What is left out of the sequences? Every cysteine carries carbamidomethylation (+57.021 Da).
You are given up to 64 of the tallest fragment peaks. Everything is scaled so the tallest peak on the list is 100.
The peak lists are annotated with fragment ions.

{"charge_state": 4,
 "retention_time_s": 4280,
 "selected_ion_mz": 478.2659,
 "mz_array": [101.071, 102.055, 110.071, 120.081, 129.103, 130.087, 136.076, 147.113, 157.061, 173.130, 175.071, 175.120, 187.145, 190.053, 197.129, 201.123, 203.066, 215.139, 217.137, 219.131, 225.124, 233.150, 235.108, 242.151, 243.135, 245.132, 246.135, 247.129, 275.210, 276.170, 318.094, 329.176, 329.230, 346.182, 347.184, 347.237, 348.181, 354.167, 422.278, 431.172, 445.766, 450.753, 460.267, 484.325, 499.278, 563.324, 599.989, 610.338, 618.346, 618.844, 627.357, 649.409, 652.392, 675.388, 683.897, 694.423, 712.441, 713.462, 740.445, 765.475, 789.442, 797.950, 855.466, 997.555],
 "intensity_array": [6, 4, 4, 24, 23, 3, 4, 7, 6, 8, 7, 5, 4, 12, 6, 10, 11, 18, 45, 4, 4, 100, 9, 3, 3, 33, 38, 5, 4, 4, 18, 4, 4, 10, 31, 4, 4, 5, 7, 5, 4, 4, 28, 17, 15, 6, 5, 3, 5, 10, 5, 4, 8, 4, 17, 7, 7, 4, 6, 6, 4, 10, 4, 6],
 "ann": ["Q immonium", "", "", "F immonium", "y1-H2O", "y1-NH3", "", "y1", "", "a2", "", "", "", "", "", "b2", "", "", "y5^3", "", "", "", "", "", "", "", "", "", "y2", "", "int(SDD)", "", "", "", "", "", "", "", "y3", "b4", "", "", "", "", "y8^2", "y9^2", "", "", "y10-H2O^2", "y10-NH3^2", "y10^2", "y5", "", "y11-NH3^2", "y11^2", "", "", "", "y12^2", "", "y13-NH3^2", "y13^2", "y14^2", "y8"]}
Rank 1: LSDDLLQKSNFNIFKK - confident, 99%
Modifications: none
Calculated monoisotopic mass: 1909.0309 Da
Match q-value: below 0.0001
Observed mass: 1909.034 Da

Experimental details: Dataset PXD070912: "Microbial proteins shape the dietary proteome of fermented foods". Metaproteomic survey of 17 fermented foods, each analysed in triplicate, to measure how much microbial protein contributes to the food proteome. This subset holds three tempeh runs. Experimental condition: material: tempeh; extract: SDS lysate, S-Trap tryptic peptides. Proteins were subjected to digestion with trypsin. Instrument: Orbitrap Exploris 480 (fragmentation by HCD).